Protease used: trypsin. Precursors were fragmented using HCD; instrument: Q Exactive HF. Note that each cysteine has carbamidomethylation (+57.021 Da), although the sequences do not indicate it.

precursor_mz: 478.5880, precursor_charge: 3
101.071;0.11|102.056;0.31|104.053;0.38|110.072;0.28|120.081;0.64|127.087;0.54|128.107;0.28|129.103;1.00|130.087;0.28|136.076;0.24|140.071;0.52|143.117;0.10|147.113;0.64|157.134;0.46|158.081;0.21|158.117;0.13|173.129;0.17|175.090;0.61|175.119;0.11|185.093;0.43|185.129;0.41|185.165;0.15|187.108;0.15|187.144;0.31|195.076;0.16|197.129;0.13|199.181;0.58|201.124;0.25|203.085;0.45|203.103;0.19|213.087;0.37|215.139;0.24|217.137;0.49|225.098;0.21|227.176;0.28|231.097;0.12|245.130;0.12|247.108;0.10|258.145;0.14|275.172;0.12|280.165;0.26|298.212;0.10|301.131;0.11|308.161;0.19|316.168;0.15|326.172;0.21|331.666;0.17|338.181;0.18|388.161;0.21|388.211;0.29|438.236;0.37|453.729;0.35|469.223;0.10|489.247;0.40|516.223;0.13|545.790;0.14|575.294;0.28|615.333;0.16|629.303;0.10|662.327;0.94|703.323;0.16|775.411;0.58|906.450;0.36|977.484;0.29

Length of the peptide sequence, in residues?
Residues: 12.

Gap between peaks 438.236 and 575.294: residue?
The step is 137.058; histidine (H) has residue mass 137.059 and matches it.

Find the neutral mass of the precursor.
Take the m/z, subtract 1.00728, multiply what remains by 3, and you get 1432.742 Da.

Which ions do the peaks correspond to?
y1+ +K at 147.113 | y2+ +Q at 275.172 | y3+ +Y at 438.236 | y4+ +H at 575.294 | y5+ +S at 662.327 | y5++ at 331.666 | y6+ +I at 775.411 | y6++ at 388.211 | y7+ +M at 906.450 | y7++ at 453.729 | y8+ +A at 977.484 | y8++ at 489.247 | y9++ +L at 545.790 | b2+ +ET at 231.097 | y1-H2O+ at 129.103 | y1-NH3+ at 130.087 | y2-NH3+ at 258.145 | b2-H2O+ at 213.087 | b3-H2O+ at 326.172 | a1+ at 102.056 | a2+ at 203.103 | internal LA-CO at 157.134 | internal IS-CO at 173.129 | internal AM-CO at 175.090 | internal LA at 185.129 | internal TL-CO at 187.144 | internal TL-H2O at 197.129 | internal LL-CO at 199.181 | internal IS at 201.124 | internal AM at 203.085 | internal TL at 215.139 | internal MI-CO at 217.137 | internal SH at 225.098 | internal LL at 227.176 | internal MI at 245.130 | internal LLA at 298.212 | internal HY at 301.131 | internal LAM at 316.168 | internal ISH at 338.181 | internal SHY at 388.161 | internal MISH at 469.223 | internal SHYQ at 516.223 | imm. Q at 101.071 | imm. M at 104.053 | imm. H at 110.072 | imm. Y at 136.076

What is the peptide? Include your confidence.
  ETLLAMISHYQK - confident, 99%

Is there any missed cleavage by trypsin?
Zero missed sites.

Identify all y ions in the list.
y1, y2, y3, y4, y5, y6, y7, y8 and y9.

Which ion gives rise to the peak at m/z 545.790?
m/z 545.790, ion y9++, the last 9 residues (LAMISHYQK), charge 2+.

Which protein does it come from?
IgGFc-binding protein-like (CELE_T01D3.6, G5EDT4, Caenorhabditis elegans), residues 50 to 61.